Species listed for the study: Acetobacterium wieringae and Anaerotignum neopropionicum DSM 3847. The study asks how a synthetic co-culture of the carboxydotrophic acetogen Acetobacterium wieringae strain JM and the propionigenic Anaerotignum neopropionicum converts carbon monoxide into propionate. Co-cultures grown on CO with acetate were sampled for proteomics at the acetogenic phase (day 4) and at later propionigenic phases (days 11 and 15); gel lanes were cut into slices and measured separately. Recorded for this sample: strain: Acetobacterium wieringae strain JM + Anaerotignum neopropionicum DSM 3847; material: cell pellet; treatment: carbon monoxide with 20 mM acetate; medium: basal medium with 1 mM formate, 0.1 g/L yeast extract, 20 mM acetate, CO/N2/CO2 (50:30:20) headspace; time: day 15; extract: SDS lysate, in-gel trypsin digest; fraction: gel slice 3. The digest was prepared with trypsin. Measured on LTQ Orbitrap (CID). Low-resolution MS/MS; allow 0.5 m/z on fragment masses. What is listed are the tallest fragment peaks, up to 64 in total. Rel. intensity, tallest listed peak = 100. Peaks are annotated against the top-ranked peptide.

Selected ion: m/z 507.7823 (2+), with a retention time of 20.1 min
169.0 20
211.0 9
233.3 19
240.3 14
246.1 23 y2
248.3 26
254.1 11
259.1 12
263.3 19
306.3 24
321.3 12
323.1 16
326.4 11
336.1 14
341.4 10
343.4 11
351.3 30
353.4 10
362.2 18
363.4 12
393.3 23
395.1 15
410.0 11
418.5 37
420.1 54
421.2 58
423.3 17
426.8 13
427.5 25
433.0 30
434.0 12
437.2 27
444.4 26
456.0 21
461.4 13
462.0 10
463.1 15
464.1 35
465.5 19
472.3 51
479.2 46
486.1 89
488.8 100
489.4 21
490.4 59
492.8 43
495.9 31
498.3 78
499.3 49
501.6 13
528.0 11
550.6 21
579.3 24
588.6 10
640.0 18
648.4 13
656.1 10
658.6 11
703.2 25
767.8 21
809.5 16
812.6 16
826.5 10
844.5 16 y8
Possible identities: {"VAEGAVELAR": "probable"}
Modified residues: none; Molecular formula: C43H75N13O15; Intensity explained: 2%; Cleavages seen: 2 of 9; From protein: phosphoenolpyruvate--glycerone phosphotransferase (dhaM_1, A0A1F2PMS7); Species: Acetobacterium wieringae; Precursor neutral mass: 1013.550 Da; Stretches of unproven order: V1-A2, E3-L8, A9-R10